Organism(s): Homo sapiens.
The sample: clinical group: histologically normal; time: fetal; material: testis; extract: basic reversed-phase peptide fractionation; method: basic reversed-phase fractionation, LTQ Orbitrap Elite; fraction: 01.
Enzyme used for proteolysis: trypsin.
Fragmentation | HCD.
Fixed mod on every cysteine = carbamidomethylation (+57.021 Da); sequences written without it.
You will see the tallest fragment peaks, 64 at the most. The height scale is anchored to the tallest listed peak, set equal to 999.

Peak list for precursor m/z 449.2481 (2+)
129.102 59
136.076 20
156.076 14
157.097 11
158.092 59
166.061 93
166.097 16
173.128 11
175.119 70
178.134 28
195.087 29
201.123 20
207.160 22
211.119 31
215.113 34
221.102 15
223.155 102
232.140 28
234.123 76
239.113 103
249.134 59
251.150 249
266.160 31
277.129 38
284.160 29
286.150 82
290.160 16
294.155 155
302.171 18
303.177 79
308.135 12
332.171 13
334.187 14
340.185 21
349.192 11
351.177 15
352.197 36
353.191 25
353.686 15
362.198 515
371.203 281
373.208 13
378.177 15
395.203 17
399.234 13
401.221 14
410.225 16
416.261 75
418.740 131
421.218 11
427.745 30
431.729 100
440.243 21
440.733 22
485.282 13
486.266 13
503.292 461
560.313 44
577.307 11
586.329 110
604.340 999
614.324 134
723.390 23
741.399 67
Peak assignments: 129.102 a1 | 157.097 b1 | 158.092 y1-NH3 | 173.128 SI-CO internal | 175.119 y1 | 201.123 SI internal | 211.119 HT-CO internal | 215.113 y2-NH3 | 221.102 HT-H2O internal | 232.140 y2 | 239.113 HT internal | 266.160 a2 | 284.160 TSI-H2O internal | 286.150 y3-NH3 | 294.155 b2 | 302.171 TSI internal | 303.177 y3 | 371.203 y7^2 | 373.208 TSIA internal | 395.203 b3 | 399.234 y4-NH3 | 416.261 y4 | 440.243 precursor-H2O^2 | 440.733 precursor-NH3^2 | 485.282 y5-H2O | 486.266 y5-NH3 | 503.292 y5 | 577.307 b5-H2O | 586.329 y6-H2O | 604.340 y6 | 741.399 y7
Peptide: (+43.01)-LHTSIAGR
Estimated probability: 0.99
Calculated mass: 896.4828 Da | Intensity explained: 60% | Protein match: 3-hydroxy-3-methylglutaryl-coenzyme A reductase (HMGCR, P04035) | Neutral mass: 896.482 Da